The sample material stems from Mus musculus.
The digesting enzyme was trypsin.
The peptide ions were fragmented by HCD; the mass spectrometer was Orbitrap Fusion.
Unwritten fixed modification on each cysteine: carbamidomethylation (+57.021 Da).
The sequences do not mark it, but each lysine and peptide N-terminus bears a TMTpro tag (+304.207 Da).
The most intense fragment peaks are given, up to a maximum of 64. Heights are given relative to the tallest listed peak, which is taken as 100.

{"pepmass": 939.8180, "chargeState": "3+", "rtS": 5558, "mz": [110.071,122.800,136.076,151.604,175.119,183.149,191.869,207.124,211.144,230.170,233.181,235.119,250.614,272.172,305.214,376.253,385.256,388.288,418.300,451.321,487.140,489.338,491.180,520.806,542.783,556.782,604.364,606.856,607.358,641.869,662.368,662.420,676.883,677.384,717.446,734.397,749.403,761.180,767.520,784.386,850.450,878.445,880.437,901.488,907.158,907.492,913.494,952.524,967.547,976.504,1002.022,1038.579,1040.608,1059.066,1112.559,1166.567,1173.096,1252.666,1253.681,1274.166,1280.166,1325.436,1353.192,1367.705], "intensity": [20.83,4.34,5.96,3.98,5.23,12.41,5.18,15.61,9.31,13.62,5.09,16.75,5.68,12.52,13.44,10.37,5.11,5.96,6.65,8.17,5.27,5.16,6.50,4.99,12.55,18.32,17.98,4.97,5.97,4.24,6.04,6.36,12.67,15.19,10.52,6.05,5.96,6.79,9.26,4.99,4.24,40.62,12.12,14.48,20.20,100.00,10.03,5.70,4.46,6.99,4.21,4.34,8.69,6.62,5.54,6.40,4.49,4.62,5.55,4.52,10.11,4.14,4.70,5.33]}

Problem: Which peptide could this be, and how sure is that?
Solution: ALDIYSAVDDAS[Phospho]HEKELPR
Assignment confidence: almost certain

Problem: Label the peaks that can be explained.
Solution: 110.071 immonium H, 907.158 precursor-H3PO4^3, 604.364 b3, 677.384 y9-H3PO4^2+i, 305.214 whole tag, 676.883 y9-H3PO4^2, 272.172 y2, 717.446 b4, 376.253 b1, 734.397 y10-H3PO4^2, 607.358 y7^2+i, 136.076 immonium Y, 1367.705 b10, 175.119 y1, 489.338 b2, 385.256 y3, 606.856 y7^2, 1252.666 b9, 967.547 b6, 1038.579 b7, 1002.022 y15-H3PO4^2

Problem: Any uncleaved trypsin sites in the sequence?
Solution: 1; cleavage was missed after K15.

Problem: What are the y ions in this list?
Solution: y1, y2, y3 and y7.

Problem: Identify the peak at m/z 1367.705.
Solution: The identity of the m/z 1367.705 peak is b10: the first 10 residues (ALDIYSAVDD), charge 1+.